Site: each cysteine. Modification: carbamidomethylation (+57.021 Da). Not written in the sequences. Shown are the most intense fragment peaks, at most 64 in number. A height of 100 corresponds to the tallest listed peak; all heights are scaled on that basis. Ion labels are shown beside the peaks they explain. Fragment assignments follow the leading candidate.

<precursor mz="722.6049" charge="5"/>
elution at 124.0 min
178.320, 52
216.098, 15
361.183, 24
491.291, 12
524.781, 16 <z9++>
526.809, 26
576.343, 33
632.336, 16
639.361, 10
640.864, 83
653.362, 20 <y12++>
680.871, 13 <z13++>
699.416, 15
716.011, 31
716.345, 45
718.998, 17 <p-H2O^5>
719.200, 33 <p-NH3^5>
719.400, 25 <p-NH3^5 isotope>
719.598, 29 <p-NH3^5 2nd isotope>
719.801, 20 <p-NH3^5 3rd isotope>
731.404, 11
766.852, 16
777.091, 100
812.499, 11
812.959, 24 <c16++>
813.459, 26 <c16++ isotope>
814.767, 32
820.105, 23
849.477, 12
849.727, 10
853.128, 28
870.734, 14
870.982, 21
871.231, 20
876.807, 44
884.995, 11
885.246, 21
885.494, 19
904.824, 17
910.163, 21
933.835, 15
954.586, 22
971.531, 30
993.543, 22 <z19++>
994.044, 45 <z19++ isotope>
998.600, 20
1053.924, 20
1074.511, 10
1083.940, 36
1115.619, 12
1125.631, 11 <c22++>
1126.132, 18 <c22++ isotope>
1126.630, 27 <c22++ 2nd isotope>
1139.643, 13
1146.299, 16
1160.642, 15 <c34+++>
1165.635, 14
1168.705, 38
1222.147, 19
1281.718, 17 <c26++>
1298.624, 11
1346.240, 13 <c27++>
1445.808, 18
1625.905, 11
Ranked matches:
* NIAGKPILSVAVEPFASPVITQALAGEEIKPSPHK: toss-up, 60%
Observed mass: 3607.988 Da

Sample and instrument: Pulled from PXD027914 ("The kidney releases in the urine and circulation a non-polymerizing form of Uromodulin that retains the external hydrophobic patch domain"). For digestion, trypsin was used. How were the ions fragmented? By EThcD.